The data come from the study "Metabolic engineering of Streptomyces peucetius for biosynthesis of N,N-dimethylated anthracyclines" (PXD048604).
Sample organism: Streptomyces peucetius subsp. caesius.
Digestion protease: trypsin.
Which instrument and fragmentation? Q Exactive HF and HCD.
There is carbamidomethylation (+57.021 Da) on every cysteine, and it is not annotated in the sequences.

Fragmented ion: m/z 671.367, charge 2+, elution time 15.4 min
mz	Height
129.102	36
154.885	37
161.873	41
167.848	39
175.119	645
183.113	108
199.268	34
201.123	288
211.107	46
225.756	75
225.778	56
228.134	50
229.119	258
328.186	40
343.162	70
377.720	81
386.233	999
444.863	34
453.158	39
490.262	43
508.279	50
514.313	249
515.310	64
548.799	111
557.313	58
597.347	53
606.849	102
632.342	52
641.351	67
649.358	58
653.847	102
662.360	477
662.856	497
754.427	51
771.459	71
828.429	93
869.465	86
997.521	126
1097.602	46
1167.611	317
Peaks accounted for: y1+ 175.119, a2+ 201.123, b2-H2O+ 211.107, VQ internal 228.134, b2+ 229.119, b3+ 328.186, VQD internal 343.162, y6-NH3++ 377.720, y6++ 386.233, y4+ 514.313, y9-NH3++ 548.799, y9++ 557.313, y10++ 606.849, precursor-H2O++ 662.360, precursor-NH3++ 662.856, y6-NH3+ 754.427, y6+ 771.459, b7+ 828.429, y7-NH3+ 869.465, y8-NH3+ 997.521, b10+ 1167.611
Best match: EVVQDTRPNKR
Posterior probability: 99%
Molecular formula: C55H96N20O19
Monoisotopic mass: 1340.7161 Da
Measured neutral mass: 1340.719 Da
Residues the ladder does not order: Q4-D5, T6-R7, P8-K10